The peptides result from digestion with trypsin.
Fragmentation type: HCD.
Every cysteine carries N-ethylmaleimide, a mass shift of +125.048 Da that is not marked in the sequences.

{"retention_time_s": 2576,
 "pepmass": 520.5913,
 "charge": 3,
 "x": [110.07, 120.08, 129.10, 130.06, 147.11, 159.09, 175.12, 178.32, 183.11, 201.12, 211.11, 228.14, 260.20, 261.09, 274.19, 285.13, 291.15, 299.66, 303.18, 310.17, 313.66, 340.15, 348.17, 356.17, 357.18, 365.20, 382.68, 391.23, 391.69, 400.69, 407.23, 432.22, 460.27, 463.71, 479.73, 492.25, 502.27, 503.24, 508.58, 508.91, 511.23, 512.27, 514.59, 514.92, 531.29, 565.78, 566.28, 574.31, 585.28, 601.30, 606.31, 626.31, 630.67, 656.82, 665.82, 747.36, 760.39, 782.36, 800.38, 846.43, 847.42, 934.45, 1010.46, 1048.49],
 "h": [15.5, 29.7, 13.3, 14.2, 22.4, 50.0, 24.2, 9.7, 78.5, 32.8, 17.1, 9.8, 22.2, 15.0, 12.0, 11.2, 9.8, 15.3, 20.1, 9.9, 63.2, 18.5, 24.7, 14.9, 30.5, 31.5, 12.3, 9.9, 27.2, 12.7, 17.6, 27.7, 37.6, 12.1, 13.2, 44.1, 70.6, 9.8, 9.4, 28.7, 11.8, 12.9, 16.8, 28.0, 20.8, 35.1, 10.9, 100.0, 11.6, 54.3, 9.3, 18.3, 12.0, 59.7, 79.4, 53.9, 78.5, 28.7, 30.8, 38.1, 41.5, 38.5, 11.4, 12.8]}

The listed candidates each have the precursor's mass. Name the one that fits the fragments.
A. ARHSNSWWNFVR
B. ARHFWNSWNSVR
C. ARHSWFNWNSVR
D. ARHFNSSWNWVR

Best fit: D
Matched b and y ions stand at 5 for A, 6 for B, 4 for C and 16 for D.

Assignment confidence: almost certain
Peak identities:
y1: 175.12
y2: 274.19
y3: 460.27
y4: 574.31
y5: 760.39
y6: 847.42
y7: 934.45
y8: 1048.49
b2: 228.14
b3: 365.20
b4: 512.27
b5: 626.31
b5++: 313.66
b6++: 357.18
b7: 800.38
b7++: 400.69
b7-H2O: 782.36
b7-H2O++: 391.69
prec-H2O+++: 514.59
prec-NH3+++: 514.92
int HF: 285.13
imm H: 110.07
imm F: 120.08
imm W: 159.09
Further peaks fit a co-eluting peptide: EVEAFHVSEVEQR (3+), giving y2 303.18, y3 432.22, y4 531.29, y6 747.36, y7 846.43